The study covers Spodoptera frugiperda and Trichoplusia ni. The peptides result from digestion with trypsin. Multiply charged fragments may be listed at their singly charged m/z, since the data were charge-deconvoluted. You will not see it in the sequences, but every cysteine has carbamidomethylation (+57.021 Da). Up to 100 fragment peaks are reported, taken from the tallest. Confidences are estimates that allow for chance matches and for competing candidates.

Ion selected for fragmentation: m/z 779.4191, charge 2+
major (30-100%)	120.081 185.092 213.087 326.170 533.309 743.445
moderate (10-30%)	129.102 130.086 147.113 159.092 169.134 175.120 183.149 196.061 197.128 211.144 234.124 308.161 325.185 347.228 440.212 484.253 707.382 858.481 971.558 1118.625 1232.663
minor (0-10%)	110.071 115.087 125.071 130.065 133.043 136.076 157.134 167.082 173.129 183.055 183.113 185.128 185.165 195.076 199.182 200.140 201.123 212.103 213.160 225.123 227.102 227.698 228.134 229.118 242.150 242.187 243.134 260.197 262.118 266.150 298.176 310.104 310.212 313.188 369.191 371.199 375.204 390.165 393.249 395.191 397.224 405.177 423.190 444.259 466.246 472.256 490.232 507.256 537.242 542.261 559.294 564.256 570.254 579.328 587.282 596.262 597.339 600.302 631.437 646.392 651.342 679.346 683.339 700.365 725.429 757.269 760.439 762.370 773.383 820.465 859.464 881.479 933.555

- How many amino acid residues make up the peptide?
  13 residues long.

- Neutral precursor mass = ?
  1556.824 Da, found by subtracting 1.00728 from the m/z and multiplying the difference by 2.

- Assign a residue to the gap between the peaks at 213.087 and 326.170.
  The residue matching the gap of 113.083 is leucine or isoleucine (L/I), residue mass 113.084.

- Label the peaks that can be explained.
  743.45 [y6], 213.09 [b2], 185.09 [a2], 326.17 [b3], 533.31 [y4], 120.08 [imm F], 347.23 [y3], 211.14 [PL internal], 183.15 [PL-CO internal], 440.21 [b4], 147.11 [y1], 308.16 [b3-H2O], 129.10 [y1-H2O], 971.56 [y8], 1232.66 [y10], 1118.63 [y9], 325.19 [PLN internal], 159.09 [imm W], 484.25 [PLWS internal], 234.12 [NF-CO internal], 130.09 [y1-NH3], 228.13 [LN internal], 260.20 [y2], 423.19 [b4-NH3], 587.28 [b5], 397.22 [PLW internal], 201.12 [SL internal], 173.13 [SL-CO internal], 262.12 [NF internal], 700.37 [b6], 375.20 [LNF internal], 229.12 [LD internal], 472.26 [PLNF internal], 298.18 [a3], 570.25 [b5-NH3], 195.08 [b2-H2O], 597.34 [PLWSL internal], 490.23 [NFLD internal], 725.43 [y6-H2O], 183.11 [SL-H2O internal], 683.34 [b6-NH3], 200.14 [LN-CO internal], 646.39 [y5], 242.19 [y2-H2O]

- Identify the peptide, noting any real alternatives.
  DPLNFLDPLWSLK
Assignment confidence: very strong
Competing matches: -

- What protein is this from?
  Tyrosine-protein phosphatase non-receptor type 23 (LOC118273550, A0A9R0EMW0, Spodoptera frugiperda), residues 1892 to 1904 (other genes whose proteins hold it: 2).

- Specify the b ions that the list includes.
  b2, b3, b4, b5 and b6.